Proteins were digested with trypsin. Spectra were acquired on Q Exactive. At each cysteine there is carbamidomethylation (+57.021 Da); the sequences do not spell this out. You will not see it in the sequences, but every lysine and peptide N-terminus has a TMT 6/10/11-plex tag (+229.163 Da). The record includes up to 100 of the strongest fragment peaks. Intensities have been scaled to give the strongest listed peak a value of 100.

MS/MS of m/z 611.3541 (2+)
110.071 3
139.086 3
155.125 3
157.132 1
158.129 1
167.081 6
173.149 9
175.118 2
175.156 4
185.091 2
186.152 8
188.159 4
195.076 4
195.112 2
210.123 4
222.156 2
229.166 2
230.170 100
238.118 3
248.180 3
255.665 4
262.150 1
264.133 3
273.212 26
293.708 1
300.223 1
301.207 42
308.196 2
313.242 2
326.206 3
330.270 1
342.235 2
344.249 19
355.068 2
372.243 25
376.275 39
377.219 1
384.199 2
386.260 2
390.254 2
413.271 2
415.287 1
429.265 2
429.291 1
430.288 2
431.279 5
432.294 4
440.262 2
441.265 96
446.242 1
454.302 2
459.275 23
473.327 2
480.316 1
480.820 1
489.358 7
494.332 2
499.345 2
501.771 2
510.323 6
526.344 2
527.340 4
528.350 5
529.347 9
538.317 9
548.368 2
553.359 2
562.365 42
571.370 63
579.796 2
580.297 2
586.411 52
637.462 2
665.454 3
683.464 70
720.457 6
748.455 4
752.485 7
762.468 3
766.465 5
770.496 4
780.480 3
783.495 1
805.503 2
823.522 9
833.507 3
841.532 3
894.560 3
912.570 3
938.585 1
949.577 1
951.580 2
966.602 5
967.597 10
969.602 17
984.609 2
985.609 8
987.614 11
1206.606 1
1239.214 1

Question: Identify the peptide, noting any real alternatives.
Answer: AAS(ph)PPLK
Reliability: 99%
Also possible: none

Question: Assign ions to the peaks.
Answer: 195.11 int PP | 230.17 cleaved tag | 273.21 a1 | 301.21 b1 | 308.20 int PPL | 342.24 y4^2+ | 344.25 a2 | 372.24 b2 | 376.28 y1 | 441.27 b3-H3PO4 | 489.36 y2 | 538.32 b4-H3PO4 | 562.37 prec-H3PO4^2+ | 586.41 y3 | 665.45 y4-H2O | 683.46 y4 | 748.46 b6-H3PO4 | 752.49 y5-H3PO4 | 823.52 y6-H3PO4

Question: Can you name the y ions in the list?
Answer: y1, y2, y3 and y4.